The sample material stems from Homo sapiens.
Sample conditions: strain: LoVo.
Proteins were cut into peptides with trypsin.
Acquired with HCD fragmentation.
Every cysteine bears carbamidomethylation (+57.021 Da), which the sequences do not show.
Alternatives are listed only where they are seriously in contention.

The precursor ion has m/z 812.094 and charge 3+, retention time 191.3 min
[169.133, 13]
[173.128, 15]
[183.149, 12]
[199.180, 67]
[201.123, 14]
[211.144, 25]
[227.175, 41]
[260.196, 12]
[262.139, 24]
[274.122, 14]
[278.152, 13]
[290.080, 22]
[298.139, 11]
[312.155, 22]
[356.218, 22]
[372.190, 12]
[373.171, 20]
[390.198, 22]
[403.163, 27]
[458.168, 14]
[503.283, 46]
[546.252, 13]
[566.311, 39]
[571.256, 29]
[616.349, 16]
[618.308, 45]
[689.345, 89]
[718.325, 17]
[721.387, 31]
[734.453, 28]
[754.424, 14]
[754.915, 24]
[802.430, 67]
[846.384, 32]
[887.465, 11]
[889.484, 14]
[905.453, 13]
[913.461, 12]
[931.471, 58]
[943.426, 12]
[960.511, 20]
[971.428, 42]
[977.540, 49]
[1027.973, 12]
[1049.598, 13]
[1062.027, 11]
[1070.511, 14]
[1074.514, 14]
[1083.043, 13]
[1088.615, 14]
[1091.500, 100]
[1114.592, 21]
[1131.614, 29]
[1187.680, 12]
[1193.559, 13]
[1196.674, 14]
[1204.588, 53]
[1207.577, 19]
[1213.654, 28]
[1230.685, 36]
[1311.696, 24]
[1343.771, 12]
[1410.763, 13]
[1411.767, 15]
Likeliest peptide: LLEVEHPAAK[Carbamyl]VLCELADLQDK - almost certain, 99%
Chemical formula: C106H176N28O35S; Calculated mass: 2433.2574 Da; Explained intensity: 61%; From protein: T-complex protein 1 subunit alpha (TCP1, P17987); Precursor neutral mass: 2433.260 Da
Ions assigned:
mz,ion
199.180,a2
227.175,b2
262.139,y2
274.122,int LC
290.080,int CE
356.218,b3
372.190,y3-H2O
373.171,y3-NH3
390.198,y3
403.163,int LCE
503.283,y4
546.252,y9²⁺
566.311,b10²⁺
618.308,y5
689.345,y6
721.387,b6
802.430,y7
889.484,b8
913.461,y8-H2O
931.471,y8
960.511,b9
1091.500,y9
1114.592,b10-NH3
1131.614,b10
1204.588,y10
1213.654,b11-NH3
1230.685,b11
1343.771,b12